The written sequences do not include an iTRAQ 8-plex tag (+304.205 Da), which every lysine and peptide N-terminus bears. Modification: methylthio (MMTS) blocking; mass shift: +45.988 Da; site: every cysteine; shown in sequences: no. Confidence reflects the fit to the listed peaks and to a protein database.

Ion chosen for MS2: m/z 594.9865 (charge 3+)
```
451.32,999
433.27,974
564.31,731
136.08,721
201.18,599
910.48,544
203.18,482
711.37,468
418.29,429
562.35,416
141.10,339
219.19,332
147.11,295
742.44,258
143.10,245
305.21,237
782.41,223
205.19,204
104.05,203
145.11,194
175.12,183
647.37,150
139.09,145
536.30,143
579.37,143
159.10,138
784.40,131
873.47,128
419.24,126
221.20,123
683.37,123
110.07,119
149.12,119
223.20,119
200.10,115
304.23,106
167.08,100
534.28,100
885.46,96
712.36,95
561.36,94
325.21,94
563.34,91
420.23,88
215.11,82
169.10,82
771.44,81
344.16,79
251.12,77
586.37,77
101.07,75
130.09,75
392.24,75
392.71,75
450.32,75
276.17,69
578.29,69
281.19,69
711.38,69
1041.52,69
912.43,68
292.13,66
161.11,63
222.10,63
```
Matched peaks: 451.32 is y1, 579.37 is y2, 742.44 is y3, 873.47 is y4, 433.27 is b1, 564.31 is b2, 711.38 is b3, 782.41 is b4, 910.48 is b5, 1041.52 is b6, 562.35 is y2-NH3, 200.10 is AQ internal, 292.13 is YQ internal, 104.05 is M immonium, 136.08 is Y immonium
Candidate: QMFAQMYQK
ID confidence: 99%
Modified residues: only the fixed ones
Chemical formula: C66[13C]14H127N19[15N]2O20S2
Calculated mass: 1781.9418 Da
Explained intensity: 43%
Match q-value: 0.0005
Protein match: Annexin A7 (ANXA7, P20073)
Residues: 456-464
Organism: Homo sapiens
Precursor neutral mass: 1781.938 Da
Order not fixed by the main ion series: none

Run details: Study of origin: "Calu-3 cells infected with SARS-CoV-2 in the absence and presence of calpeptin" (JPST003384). Material from Homo sapiens was analysed. Experimental condition: strain: Calu-3; material: cells. Enzyme used for proteolysis: trypsin. MS instrument: TripleTOF 5600.